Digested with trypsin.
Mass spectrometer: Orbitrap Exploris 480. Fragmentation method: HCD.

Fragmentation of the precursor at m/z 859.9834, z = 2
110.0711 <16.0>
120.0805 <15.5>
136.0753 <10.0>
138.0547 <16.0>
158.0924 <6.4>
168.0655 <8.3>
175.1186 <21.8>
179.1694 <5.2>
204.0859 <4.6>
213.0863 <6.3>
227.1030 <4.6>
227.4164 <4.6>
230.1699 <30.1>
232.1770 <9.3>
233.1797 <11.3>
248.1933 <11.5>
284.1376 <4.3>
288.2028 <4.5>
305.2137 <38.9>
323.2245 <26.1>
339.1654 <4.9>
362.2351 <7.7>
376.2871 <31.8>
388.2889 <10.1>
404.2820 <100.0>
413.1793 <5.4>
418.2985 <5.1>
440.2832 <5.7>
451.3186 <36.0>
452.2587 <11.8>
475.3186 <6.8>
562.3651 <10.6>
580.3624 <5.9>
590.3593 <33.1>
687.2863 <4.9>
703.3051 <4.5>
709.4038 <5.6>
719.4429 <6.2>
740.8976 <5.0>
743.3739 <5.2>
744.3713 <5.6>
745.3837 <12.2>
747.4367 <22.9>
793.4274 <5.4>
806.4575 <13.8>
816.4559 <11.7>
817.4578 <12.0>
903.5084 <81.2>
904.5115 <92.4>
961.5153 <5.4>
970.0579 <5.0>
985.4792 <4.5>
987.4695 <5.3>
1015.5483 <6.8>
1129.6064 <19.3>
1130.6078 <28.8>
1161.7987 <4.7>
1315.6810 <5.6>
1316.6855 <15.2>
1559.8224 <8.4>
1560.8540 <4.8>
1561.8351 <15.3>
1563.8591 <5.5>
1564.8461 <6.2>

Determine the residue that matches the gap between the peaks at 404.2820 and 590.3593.
Observed 186.0773, residue mass 186.0793, matched to tryptophan (W).

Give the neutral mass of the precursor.
1717.952 Da = 2 × (m/z − 1.00728).

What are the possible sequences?
[TMTpro]-VWPEPPEEK[TMTpro]
Probability: 0.99

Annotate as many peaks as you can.
305.2137 -> intact tag, 376.2871 -> a1, 404.2820 -> b1, 413.1793 -> internal WPE, 451.3186 -> y1, 452.2587 -> y5++, 562.3651 -> a2, 580.3624 -> y2, 590.3593 -> b2, 709.4038 -> y3, 806.4575 -> y4, 816.4559 -> b4, 817.4578 -> b4 M+1, 903.5084 -> y5, 904.5115 -> y5 M+1, 1129.6064 -> y7, 1315.6810 -> y8